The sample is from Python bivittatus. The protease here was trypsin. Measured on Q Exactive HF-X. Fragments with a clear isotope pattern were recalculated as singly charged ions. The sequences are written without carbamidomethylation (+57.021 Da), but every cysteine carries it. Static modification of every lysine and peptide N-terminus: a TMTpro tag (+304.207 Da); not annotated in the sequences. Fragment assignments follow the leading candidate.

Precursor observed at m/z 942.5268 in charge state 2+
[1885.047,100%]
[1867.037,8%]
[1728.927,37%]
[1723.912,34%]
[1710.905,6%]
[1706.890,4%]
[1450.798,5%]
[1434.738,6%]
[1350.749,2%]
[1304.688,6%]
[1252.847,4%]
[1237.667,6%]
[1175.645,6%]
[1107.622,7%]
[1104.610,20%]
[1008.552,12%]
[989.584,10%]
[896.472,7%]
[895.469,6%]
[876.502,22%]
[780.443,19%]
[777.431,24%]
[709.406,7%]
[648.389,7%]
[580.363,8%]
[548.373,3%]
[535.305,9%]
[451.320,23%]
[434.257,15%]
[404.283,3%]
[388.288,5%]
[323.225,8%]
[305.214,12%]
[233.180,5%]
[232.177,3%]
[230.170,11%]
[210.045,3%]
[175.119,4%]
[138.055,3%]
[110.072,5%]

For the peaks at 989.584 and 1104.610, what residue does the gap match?
Gap 115.026: aspartate (D), residue mass 115.027.

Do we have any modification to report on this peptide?
No modification to report.

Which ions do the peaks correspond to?
305.214 tag ion
434.257 b1
451.320 y1
535.305 b2
580.363 y2
648.389 b3
709.406 y3
777.431 b4
780.443 y4
876.502 b5
895.469 y5
989.584 b6
1008.552 y6
1104.610 b7
1107.622 y7
1175.645 b8
1304.688 b9
1450.798 y10

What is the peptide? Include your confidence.
ETLEVIDAEEK
Certainty: 99%

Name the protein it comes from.
GDH/6PGL endoplasmic bifunctional protein (H6PD, A0A9F2R9E2), residues 538 to 548.

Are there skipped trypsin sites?
It has none.